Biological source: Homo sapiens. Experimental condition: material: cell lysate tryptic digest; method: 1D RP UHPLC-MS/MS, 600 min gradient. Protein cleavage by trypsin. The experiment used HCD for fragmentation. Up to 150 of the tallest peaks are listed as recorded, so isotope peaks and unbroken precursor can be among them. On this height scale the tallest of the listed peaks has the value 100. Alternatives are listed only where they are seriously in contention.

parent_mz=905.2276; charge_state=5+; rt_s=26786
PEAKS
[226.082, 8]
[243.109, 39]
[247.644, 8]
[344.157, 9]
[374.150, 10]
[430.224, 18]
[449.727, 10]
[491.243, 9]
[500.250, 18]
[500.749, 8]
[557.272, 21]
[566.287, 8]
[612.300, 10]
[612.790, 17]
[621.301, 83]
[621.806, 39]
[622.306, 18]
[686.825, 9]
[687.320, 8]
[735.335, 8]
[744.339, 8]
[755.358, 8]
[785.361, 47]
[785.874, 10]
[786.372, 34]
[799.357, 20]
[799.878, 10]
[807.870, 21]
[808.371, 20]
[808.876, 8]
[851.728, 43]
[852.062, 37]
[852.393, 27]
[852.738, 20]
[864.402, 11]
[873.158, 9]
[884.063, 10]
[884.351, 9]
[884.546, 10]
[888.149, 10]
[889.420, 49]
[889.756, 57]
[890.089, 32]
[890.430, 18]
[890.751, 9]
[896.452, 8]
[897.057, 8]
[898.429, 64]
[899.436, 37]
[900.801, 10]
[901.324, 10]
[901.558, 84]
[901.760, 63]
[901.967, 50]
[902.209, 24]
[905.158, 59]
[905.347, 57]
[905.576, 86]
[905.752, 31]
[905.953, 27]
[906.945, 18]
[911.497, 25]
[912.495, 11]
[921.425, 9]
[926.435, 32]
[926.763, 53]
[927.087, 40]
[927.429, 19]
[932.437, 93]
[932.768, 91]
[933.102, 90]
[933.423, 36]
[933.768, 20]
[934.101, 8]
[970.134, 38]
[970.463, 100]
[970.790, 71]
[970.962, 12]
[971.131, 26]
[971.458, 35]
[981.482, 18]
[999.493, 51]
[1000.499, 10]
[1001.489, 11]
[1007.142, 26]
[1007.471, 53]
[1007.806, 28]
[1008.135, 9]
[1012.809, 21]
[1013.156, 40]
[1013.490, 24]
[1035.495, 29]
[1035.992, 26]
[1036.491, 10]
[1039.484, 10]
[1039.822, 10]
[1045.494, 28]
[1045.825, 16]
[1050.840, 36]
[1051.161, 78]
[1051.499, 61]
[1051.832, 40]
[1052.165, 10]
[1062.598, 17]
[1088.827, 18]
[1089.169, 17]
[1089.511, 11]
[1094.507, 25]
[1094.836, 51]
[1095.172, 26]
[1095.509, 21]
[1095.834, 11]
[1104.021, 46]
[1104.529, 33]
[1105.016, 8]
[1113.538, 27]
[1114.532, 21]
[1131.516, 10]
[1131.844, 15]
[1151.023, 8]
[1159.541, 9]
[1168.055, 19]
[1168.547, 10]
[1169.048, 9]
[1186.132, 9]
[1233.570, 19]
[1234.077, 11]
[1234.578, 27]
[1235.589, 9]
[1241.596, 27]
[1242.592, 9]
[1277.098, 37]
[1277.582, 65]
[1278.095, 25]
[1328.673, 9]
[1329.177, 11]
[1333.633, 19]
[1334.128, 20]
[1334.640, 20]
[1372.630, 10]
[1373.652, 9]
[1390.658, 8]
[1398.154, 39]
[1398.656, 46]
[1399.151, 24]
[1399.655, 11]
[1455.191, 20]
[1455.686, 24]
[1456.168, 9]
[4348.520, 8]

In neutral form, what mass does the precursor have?
4521.102 Da, which is the difference m/z − 1.00728 multiplied by 5.

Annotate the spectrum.
247.644 = y3^2; 785.874 = y12^2; 906.945 = y14^2; 1035.495 = y16^2; 1104.021 = y17^2; 1168.055 = y18^2; 1233.570 = y19^2; 1277.098 = y20^2; 851.728 = y20^3; 1333.633 = y21^2; 889.420 = y21^3; 1398.154 = y22^2; 932.437 = y22^3; 970.134 = y23^3; 1012.809 = y24^3; 1050.840 = y25^3; 430.224 = b3; 785.361 = b6; 898.429 = b7; 449.727 = b7^2; 999.493 = b8; 500.250 = b8^2; 1113.538 = b9; 557.272 = b9^2; 1241.596 = b10; 621.301 = b10^2; 1372.630 = b11; 686.825 = b11^2; 807.870 = b13^2; 864.402 = b14^2; 1094.507 = b18^2; 1159.541 = y18-NH3^2; 981.482 = b8-H2O; 491.243 = b8-H2O^2; 612.300 = b10-H2O^2; 612.790 = b10-NH3^2; 735.335 = b12-NH3^2; 799.357 = b13-NH3^2; 243.109 = NQ internal; 344.157 = TNQ internal; 374.150 = NQM internal; 500.749 = b8^2+i; 621.806 = b10^2+i; 622.306 = b10^2+2i; 808.371 = b13^2+i; 808.876 = b13^2+2i; 852.062 = y20^3+i; 852.393 = y20^3+2i; 889.756 = y21^3+i; 890.089 = y21^3+2i; 890.430 = y21^3+3i; 899.436 = b7+i; 932.768 = y22^3+i; 933.102 = y22^3+2i; 970.463 = y23^3+i; 970.790 = y23^3+2i; 971.131 = y23^3+3i; 1000.499 = b8+i; 1035.992 = y16^2+i; 1036.491 = y16^2+2i; 1104.529 = y17^2+i; 1168.547 = y18^2+i; 1169.048 = y18^2+2i; 1234.077 = y19^2+i; 1234.578 = y19^2+2i; 1242.592 = b10+i; 1334.128 = y21^2+i; 1334.640 = y21^2+2i; 1398.656 = y22^2+i; 1399.151 = y22^2+2i; 1399.655 = y22^2+3i

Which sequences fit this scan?
C(+57.02)LRPEELTNQMNQIEISMQHEQLEESFQELVEDYRR
Confidence: 0.99